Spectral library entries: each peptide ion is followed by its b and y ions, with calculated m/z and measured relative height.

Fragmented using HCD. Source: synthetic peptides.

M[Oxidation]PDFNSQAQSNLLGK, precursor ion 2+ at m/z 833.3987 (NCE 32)
147.113 190 y1
204.134 999 y2
245.095 370 b2
317.218 639 y3
360.122 180 b3
430.302 210 y4
507.191 250 b4
544.345 170 y5
621.234 130 b5
631.377 480 y6
708.266 80 b6
759.436 350 y7
759.881 170 y14(2+)
830.473 689 y8
836.324 120 b7
907.361 100 b8
958.532 200 y9
1035.420 30 b9
1045.564 470 y10
1159.607 440 y11
1236.495 40 b11
1306.675 260 y12
1421.702 140 y13
1518.755 70 y14

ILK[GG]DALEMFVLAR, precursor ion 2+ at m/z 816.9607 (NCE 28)
175.119 100 y1
227.175 80 b2
246.156 150 y2
359.240 240 y3
458.309 140 y4
469.313 440 b3
584.340 120 b4
605.377 170 y5
655.377 140 b5
703.877 999 y11(2+)
736.417 250 y6
760.419 470 y12(2+)
768.461 150 b6
865.460 410 y7
897.504 90 b7
978.544 340 y8
1028.544 70 b8
1049.581 380 y9
1164.608 859 y10
1274.681 60 b10
1387.765 30 b11
1406.746 220 y11
1458.802 20 b12

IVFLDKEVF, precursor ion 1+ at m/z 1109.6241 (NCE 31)
213.160 569 b2
360.228 829 b3
473.312 110 b4
522.292 250 y4
588.339 260 b5
637.319 110 y5
716.434 150 b6
845.477 999 b7
897.472 110 y7
944.545 410 b8

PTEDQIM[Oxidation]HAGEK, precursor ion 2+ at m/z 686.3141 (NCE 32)
147.113 400 y1
199.108 939 b2
276.155 90 y2
328.150 250 b3
333.177 669 y3
404.214 689 y4
443.177 809 b4
484.711 160 b8(2+)
520.229 70 b9(2+)
522.743 200 y9(2+)
541.273 929 y5
571.236 509 b5
587.264 420 y10(2+)
613.261 400 b11(2+)
637.788 969 y11(2+)
684.320 180 b6
688.308 719 y6
801.392 559 y7
831.355 80 b7
929.451 440 y8
968.414 210 b8
1039.451 160 b9
1044.478 709 y9
1173.521 999 y10
1225.515 170 b11
1274.568 709 y11

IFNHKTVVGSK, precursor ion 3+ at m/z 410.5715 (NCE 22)
147.113 60 y1
261.160 70 b2
291.166 70 y3
320.682 40 b5(2+)
359.727 40 y7(2+)
371.206 80 b6(2+)
390.235 110 y4
420.740 60 b7(2+)
428.256 100 y8(2+)
470.274 40 b8(2+)
485.277 470 y9(2+)
489.303 50 y5
542.301 60 b10(2+)
558.812 999 y10(2+)
590.351 70 y6
640.357 40 b5
718.446 40 y7